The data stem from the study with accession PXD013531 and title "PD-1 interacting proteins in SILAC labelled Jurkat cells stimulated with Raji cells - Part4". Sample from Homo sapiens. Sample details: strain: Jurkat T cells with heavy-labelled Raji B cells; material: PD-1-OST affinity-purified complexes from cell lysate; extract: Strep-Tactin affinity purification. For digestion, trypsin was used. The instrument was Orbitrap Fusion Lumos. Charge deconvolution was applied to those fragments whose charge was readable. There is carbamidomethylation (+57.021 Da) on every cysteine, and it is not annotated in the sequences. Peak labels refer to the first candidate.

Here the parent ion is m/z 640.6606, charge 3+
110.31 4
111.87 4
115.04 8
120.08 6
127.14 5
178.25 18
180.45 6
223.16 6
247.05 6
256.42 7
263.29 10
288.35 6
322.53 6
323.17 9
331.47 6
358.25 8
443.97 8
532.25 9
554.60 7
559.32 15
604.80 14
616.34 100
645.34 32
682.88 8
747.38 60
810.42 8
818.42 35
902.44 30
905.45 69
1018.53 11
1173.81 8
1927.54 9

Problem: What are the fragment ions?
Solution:
- y_4, 559.32
- y_5, 616.34
- y_6, 747.38
- y_7, 818.42
- y_8, 905.45
- b_4, 532.25
- b_5, 645.34
- b_7, 902.44
- immonium F, 120.08

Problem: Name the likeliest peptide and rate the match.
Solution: FQQQLEQLSAMGFLNR[Label:13C(6)15N(4)]
Reliability: confident